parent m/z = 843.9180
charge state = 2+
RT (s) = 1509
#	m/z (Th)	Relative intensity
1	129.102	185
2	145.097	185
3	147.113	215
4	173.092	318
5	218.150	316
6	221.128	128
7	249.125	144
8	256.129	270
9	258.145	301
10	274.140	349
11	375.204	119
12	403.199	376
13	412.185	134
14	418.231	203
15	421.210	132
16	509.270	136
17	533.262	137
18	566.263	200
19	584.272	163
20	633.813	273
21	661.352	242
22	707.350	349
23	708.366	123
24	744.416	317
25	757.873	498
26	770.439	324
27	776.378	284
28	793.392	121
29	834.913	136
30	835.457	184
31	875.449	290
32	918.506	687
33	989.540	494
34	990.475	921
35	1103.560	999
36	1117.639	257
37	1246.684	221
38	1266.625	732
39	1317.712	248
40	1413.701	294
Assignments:
- y1, 147.113
- y2, 218.150
- y4, 418.231
- y5, 533.262
- y6, 661.352
- y7, 776.378
- y8, 875.449
- y9, 990.475
- y10, 1103.560
- y11, 1266.625
- y11++, 633.813
- y12, 1413.701
- y12++, 707.350
- y13++, 757.873
- y14++, 793.392
- b2, 173.092
- b3, 274.140
- b4, 421.210
- b5, 584.272
- y1-H2O, 129.102
- b3-H2O, 256.129
- b4-H2O, 403.199
- b5-H2O, 566.263
- a2, 145.097
- precursor-H2O++, 834.913
- internal TF-CO, 221.128
- internal TF, 249.125
- internal TFY, 412.185
Candidates:
#1 TATFYIDVDKDAEAK | very high
Mods: none
Share of listed intensity explained: 72%
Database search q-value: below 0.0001
Source protein: Uncharacterized protein (MMP1021, Q6LYH0)
Taxon: Methanococcus maripaludis
Observed mass: 1685.821 Da
Residues whose order the peaks leave open: A12-E13
Further peaks fit a co-eluting peptide: SIGLAEKAPIAQFSQK (2+), giving b3 258.145, y4 509.270, y6 708.366, b8 770.439, y8 918.506, y9 989.540, y10 1117.639, y11 1246.684, y12 1317.712

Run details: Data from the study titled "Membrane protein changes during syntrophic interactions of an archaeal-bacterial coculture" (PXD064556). Species listed for the study: Nitratidesulfovibrio vulgaris str. Hildenborough and Methanococcus maripaludis S2. Sample details: treatment: monoculture; material: whole cells; medium: CCMA medium, anaerobic, 37 °C; time: stationary phase. Cleavage enzyme: trypsin. Spectra were acquired by HCD fragmentation; the instrument was Orbitrap Exploris 480.